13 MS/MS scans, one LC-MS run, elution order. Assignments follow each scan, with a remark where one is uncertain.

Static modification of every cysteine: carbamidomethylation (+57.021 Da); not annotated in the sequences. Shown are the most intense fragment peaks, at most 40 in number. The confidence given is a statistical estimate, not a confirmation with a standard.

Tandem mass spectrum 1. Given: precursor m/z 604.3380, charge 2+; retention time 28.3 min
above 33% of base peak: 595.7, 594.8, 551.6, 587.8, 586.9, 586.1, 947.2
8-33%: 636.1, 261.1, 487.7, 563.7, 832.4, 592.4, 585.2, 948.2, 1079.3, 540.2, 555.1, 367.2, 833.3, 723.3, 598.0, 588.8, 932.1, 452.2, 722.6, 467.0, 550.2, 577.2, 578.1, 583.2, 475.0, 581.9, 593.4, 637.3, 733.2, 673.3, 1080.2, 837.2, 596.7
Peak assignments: y2 261.1; b6^2 367.2; y4 475.0; y9^2 540.2; b6 733.2; b7 832.4; b8 947.2; b8 isotope 948.2; y9 1079.3; y9 isotope 1080.2
Sequence: KTNYLIVDNK
Confidence: highly likely
Monoisotopic mass: 1206.6608 Da
Precursor mass error: +0.5 ppm
Neutral mass: 1206.661 Da
Order taken from the database: T2-I6, N9-K10

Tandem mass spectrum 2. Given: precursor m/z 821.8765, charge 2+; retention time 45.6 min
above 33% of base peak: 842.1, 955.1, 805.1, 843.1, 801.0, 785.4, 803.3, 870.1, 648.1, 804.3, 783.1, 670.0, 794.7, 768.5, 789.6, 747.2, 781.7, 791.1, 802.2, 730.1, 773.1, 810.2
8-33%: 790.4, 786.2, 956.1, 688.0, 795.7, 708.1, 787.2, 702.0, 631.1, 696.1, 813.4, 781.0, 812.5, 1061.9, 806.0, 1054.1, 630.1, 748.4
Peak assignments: y6 670.0; b7 688.0; precursor-H2O^2 812.5; y8 842.1; y8 isotope 843.1; y9 955.1; y9 isotope 956.1; y10 1054.1
Sequence: SSVEDAVIGDTSGDYK
Confidence: highly likely
Monoisotopic mass: 1641.7370 Da
Precursor mass error: +0.9 ppm
Neutral mass: 1641.738 Da
Order taken from the database: S1-A6, G9-D10, T11-K16

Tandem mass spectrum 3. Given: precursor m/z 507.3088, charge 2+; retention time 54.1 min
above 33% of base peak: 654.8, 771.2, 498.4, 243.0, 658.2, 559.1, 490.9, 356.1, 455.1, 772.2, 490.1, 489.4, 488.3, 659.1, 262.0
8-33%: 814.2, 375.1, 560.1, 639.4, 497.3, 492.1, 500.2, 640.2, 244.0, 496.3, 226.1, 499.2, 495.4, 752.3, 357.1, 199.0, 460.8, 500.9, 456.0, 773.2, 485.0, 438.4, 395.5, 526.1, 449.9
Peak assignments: b2-NH3 226.1; b2 243.0; y2 262.0; b3 356.1; b3 isotope 357.1; y3 375.1; b4 455.1; b4 isotope 456.0; y4 488.3; precursor-H2O^2 498.4; b5 526.1; y5 559.1; y5 isotope 560.1; b6 639.4; y6 658.2; y6 isotope 659.1; b7 752.3; y7 771.2; y7 isotope 772.2
Sequence: NQLVALLSR
Confidence: almost certain
Monoisotopic mass: 1012.6029 Da
Precursor mass error: +0.1 ppm
Neutral mass: 1012.603 Da
Order taken from the database: N1-Q2, S8-R9

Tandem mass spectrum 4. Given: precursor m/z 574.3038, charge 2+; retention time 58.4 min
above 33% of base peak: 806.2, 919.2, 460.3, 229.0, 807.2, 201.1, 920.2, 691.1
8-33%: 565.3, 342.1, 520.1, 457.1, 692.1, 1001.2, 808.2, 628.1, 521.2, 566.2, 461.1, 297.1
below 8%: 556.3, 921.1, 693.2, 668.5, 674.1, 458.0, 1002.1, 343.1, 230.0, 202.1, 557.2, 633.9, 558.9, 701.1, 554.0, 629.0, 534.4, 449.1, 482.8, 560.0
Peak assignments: a2 201.1; b2 229.0; b3 342.1; b4 457.1; b4 isotope 458.0; y8^2 460.3; y4 520.1; precursor-H2O^2 565.3; b6 628.1; b6 isotope 629.0; y6-NH3 674.1; y6 691.1; y6 isotope 692.1; y7 806.2; y7 isotope 807.2; y8 919.2; y8 isotope 920.2; b9 1001.2; b9 isotope 1002.1
Sequence: DLLDGNPYLK
Confidence: almost certain
Monoisotopic mass: 1146.5921 Da
Precursor mass error: +0.8 ppm
Neutral mass: 1146.593 Da
Order taken from the database: D1-L2, G5-N6, P7-L9

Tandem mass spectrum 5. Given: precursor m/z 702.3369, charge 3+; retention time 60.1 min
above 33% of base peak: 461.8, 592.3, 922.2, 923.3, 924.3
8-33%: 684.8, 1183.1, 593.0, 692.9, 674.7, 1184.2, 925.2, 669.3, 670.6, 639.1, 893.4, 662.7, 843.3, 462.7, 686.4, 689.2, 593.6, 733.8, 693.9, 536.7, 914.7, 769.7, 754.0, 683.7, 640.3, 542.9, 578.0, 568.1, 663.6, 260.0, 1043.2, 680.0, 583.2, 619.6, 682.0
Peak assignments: b2 260.0; y8^2 461.8; y4 568.1; b10-H2O^2 583.2; b10^2 592.3; y5 639.1; b12^2 or y17^3 669.3; b6 680.0; b13^2 733.8; b14^2 769.7; b15^2 843.3; y8 922.2
Sequence: VCPSHVLDFQPGEAFM[Oxidation]VR
Confidence: highly likely
Monoisotopic mass: 2103.9870 Da
Precursor mass error: +0.9 ppm
Neutral mass: 2103.989 Da
Order taken from the database: V1-C2, P3-V6, L7-Q10, P11-E13, M16-R18

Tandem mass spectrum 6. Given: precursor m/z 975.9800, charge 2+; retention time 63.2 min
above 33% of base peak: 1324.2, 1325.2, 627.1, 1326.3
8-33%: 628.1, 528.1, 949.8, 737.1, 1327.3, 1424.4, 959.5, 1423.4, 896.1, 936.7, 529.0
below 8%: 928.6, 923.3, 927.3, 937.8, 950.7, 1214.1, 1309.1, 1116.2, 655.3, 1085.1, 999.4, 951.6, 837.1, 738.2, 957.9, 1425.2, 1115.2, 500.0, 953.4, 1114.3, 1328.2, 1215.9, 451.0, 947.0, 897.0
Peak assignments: y3 451.0; b5 528.1; b5 isotope 529.0; y6 737.1; y8 999.4; y9 1114.3; b10 1115.2; y12 1423.4
Sequence: ADIEVIPVDYVNTAM[Oxidation]ER
Confidence: highly likely
Monoisotopic mass: 1949.9404 Da
Precursor mass error: +2.6 ppm
Neutral mass: 1949.945 Da
Order taken from the database: A1-V5, I6-V8, N12-A14, M15-R17

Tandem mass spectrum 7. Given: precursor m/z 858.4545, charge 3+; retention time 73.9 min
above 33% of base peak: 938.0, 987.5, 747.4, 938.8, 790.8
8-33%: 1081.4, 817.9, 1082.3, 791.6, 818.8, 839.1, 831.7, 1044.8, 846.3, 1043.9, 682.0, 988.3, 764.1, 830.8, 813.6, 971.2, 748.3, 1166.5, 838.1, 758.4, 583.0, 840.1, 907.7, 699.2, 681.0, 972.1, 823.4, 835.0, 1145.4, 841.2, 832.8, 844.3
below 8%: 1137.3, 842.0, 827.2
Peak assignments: y15^2 747.4; y16^2 790.8; y18^2 938.0; y19^2 987.5
Sequence: QLSSALVFFSNPVTAASAAQSLHAR
Confidence: highly likely
Monoisotopic mass: 2572.3398 Da
Precursor mass error: +0.7 ppm
Neutral mass: 2572.342 Da
Order taken from the database: Q1-L6, N11-R25

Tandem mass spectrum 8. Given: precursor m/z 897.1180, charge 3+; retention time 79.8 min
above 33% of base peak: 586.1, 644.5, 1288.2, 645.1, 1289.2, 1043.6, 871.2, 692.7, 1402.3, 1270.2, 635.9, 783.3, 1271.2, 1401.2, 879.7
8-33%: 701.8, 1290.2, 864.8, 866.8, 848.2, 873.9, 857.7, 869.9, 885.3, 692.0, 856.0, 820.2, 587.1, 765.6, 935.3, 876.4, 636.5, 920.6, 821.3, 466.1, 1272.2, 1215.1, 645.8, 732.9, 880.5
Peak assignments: y6 or b5 586.1; b13^2 644.5; b14-H2O^2 or y13-H2O^2 692.0; y7 732.9; y8 820.2; b17^2 871.2; b18^2 935.3; y24^2 or b23^2 1215.1; y12 or b13 1288.2; y13 or b14 1401.2
Sequence: YPLLVDADGSLGSLPNQESFPDLGGK
Confidence: highly likely
Monoisotopic mass: 2688.3283 Da
Precursor mass error: +1.4 ppm
Neutral mass: 2688.332 Da
Order taken from the database: Y1-S13, L14-Q17, F20-K26

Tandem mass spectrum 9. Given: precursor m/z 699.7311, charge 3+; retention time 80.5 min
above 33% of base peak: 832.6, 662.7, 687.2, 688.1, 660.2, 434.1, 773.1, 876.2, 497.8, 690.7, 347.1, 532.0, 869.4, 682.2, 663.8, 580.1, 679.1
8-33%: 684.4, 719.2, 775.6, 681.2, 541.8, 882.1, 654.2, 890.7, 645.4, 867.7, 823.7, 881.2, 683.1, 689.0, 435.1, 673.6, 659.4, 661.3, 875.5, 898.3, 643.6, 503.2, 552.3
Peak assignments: y3 347.1; y4 434.1; y4 isotope 435.1; b9^2 497.8; y10^2 552.3; y6 660.2; y6 isotope 661.3; b12^2 662.7; b13^2 719.2; b14^2 775.6; b15^2 832.6; b16^2 876.2; b8 881.2
Sequence: DAQKPLDILSNEIILSSLK
Confidence: highly likely
Monoisotopic mass: 2096.1729 Da
Precursor mass error: -0.7 ppm
Neutral mass: 2096.171 Da
Order taken from the database: D1-I8, S10-E12, S17-K19

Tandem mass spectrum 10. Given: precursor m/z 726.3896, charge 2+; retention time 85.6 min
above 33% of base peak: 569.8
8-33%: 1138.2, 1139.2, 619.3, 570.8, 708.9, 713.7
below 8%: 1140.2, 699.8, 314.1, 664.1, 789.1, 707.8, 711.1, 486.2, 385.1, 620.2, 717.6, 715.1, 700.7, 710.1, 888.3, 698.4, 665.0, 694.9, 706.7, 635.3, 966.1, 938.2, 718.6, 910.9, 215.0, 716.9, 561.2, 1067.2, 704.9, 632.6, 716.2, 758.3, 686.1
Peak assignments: b2 215.0; b3 314.1; y3 385.1; y4 486.2; y9^2 569.8; y10^2 619.3; b9 1067.2; y9 1138.2; y9 isotope 1139.2
Sequence: DVVPFNFFTPLR
Confidence: highly likely
Monoisotopic mass: 1450.7609 Da
Precursor mass error: +2.6 ppm
Neutral mass: 1450.765 Da
Order taken from the database: D1-V2, P4-F8, P10-R12

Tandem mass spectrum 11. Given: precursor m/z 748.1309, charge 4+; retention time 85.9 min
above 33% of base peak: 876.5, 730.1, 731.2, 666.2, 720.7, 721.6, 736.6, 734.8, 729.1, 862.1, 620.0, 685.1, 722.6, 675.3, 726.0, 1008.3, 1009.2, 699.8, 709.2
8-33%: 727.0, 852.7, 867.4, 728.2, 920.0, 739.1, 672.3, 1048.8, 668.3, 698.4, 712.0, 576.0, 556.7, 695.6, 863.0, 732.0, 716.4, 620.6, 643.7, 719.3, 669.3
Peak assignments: b11^2 620.0; b12^2 668.3; y12^2 734.8; y14^2 876.5; b16^2 920.0; b18^2 1048.8
Sequence: IFSHPDVLAEEPWFGIEQEYTLLQK
Confidence: highly likely
Monoisotopic mass: 2988.4909 Da
Precursor mass error: +1.2 ppm
Neutral mass: 2988.494 Da
Order taken from the database: I1-E11, F14-I16, E17-Q18, E19-K25

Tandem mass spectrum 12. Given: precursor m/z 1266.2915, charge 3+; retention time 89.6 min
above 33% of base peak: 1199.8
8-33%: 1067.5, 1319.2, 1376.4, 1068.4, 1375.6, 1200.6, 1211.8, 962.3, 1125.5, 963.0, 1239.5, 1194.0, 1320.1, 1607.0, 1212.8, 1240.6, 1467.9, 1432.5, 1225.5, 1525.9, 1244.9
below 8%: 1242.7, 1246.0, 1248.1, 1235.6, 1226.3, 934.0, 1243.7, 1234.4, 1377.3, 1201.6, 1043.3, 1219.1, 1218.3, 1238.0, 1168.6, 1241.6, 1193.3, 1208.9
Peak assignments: y16^2 934.0; y19^2 1067.5; y20^2 1125.5; y21^2 1168.6; y33^3 1199.8; y24^2 1319.2; y25^2 1375.6; y26^2 1432.5; y27^2 1467.9; y29^2 1607.0
Sequence: EAPEGTYDAIIVDSSDPIGPAQELFEKPFFESVAK
Confidence: highly likely
Monoisotopic mass: 3795.8407 Da
Precursor mass error: +3.1 ppm
Neutral mass: 3795.853 Da
Order taken from the database: E1-A2, P3-T6, Y7-D8, V12-S14, P17-G19, P20-K35

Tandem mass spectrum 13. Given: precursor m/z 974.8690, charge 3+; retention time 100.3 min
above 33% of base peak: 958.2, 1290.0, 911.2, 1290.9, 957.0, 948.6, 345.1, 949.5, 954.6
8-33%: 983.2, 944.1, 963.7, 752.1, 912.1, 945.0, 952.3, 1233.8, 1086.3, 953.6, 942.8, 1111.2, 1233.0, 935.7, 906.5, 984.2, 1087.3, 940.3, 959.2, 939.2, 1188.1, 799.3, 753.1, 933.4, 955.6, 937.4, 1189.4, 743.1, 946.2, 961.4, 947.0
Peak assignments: y3 345.1; b13^2 743.1; b6 752.1; b6 isotope 753.1; b14^2 799.3; b16^2 906.5; b17-H2O^2 961.4; y9 983.2; y9 isotope 984.2; y20^2 1086.3; y10 1111.2; b22^2 1233.0; b23^2 1290.0
Sequence: LFNDYVPNPVLVIIDVQPEELGIPTK
Confidence: about even
Neutral mass: 2921.585 Da

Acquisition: Cleaved with trypsin. Fragmentation type: CID. Expect fragment mass errors of up to 0.5 m/z.